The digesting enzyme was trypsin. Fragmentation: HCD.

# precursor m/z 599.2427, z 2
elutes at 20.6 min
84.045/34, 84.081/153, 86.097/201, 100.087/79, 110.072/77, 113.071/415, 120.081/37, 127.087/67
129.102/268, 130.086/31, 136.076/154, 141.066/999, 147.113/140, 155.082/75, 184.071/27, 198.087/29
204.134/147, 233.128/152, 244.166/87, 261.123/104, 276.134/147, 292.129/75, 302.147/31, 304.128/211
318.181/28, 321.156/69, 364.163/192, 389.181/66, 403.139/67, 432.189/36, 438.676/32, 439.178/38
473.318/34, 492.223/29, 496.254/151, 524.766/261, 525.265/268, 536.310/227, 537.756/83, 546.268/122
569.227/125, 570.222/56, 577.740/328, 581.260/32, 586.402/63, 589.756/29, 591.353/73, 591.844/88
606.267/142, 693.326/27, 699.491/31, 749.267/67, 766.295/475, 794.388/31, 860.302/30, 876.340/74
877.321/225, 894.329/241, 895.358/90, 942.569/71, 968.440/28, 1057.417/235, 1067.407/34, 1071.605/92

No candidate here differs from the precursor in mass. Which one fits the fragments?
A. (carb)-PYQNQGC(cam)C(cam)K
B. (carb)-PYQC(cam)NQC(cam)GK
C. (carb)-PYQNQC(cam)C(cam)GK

Choice B ((carb)-PYQC(cam)NQC(cam)GK). For the b and y ions, the match counts are 6 for A, 10 for B and 8 for C.

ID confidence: 0.99
Peak annotations: 147.113 [y_1+]; 204.134 [y_2+]; 364.163 [y_3+]; 492.223 [y_4+]; 606.267 [y_5+]; 766.295 [y_6+]; 1057.417 [y_8+]; 141.066 [b_1+]; 304.128 [b_2+]; 432.189 [b_3+]; 129.102 [y_1-H2O+]; 130.086 [y_1-NH3+]; 749.267 [y_6-NH3+]; 877.321 [y_7-NH3+]; 113.071 [a_1+]; 276.134 [a_2+]; 292.129 [YQ internal]; 403.139 [QC(cam)N internal]; 84.045 [Q-NH3 immonium]; 84.081 [K-NH3 immonium]; 136.076 [Y immonium]